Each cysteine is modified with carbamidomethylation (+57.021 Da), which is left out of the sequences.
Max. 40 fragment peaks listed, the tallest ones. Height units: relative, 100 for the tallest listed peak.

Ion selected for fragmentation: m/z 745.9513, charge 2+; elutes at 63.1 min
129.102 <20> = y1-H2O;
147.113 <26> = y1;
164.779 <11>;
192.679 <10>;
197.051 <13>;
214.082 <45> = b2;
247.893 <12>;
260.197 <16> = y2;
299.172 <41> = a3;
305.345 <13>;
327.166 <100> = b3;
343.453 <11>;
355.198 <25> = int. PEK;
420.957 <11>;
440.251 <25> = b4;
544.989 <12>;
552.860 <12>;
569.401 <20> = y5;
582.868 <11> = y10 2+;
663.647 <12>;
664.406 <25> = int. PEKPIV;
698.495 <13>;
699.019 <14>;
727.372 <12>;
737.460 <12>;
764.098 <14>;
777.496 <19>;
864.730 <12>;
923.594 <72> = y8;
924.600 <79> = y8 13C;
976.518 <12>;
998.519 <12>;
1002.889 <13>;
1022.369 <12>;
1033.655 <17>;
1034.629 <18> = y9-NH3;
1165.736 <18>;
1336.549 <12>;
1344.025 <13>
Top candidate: (+27.99)-QGLLQPEKPIVLK - 65% or (+27.99)-QGILQPEKPIVLK - 25%

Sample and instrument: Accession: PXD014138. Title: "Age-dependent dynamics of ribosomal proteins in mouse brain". Sampled organism(s): Mus musculus. Sample conditions: strain: CD-1 IGS. The sample was digested using trypsin. Data were collected on Orbitrap Fusion.